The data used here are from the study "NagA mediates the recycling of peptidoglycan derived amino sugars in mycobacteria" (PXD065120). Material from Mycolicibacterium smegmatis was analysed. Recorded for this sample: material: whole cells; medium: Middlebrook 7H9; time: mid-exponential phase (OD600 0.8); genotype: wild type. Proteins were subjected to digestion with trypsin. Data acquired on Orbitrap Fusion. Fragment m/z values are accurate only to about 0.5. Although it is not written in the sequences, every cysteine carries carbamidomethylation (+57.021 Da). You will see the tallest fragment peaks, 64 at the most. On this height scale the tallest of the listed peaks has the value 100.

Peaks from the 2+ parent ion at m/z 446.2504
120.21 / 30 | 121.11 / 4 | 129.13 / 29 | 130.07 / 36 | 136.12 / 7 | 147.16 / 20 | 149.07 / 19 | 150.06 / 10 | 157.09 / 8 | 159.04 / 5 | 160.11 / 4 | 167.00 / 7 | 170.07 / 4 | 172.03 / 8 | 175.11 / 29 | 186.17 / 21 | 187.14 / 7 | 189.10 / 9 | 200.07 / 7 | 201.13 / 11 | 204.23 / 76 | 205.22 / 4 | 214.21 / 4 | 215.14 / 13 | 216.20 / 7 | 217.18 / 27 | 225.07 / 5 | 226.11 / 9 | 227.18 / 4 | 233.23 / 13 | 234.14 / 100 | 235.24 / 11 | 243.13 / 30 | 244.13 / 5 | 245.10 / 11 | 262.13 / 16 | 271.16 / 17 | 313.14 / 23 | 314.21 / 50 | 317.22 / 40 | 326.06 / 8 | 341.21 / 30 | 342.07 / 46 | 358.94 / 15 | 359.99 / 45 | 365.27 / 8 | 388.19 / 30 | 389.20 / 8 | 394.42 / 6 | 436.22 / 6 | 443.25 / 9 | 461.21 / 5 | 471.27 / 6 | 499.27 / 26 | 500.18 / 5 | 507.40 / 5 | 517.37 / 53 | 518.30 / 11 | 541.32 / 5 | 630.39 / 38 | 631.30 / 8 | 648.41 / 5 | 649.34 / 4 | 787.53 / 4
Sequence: NFIEALGK - very high
PTMs: none | Calculated monoisotopic mass: 890.4862 Da | Protein's organism: Mycolicibacterium smegmatis | Neutral mass: 890.486 Da | Order not fixed by the main ion series: N1-F2
Interpreted peaks:
mz,ion
147.16,y1
204.23,y2
317.22,y3
388.19,y4
517.37,y5
630.39,y6
262.13,b2
129.13,y1-18
130.07,y1-17
186.17,y2-18
499.27,y5-18
245.10,b2-17
234.14,a2
120.21,immonium F
500.18,y5-18 13C
518.30,y5 13C
631.30,y6 13C